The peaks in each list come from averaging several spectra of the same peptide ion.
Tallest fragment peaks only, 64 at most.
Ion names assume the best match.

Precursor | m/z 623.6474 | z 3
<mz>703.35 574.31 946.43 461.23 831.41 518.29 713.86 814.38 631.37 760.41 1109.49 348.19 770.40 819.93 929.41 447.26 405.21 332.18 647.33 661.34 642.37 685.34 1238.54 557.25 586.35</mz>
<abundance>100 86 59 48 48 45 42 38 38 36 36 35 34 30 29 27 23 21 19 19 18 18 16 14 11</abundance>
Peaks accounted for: 703.35: y6; 574.31: y5; 946.43: y8; 461.23: y4; 831.41: y7; 518.29: b5; 814.38: y7-NH3; 631.37: b6; 760.41: b7; 1109.49: y9; 348.19: b3; 929.41: y8-NH3; 447.26: b4; 405.21: int. AYVA; 332.18: y3; 685.34: y6-H2O; 1238.54: y10
First choice: LAYVALEYDQELENAK 99%
Mods: none
Theoretical neutral mass: 1867.9204 Da

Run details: Sampled organism(s): Zea mays. Fragmented by CID.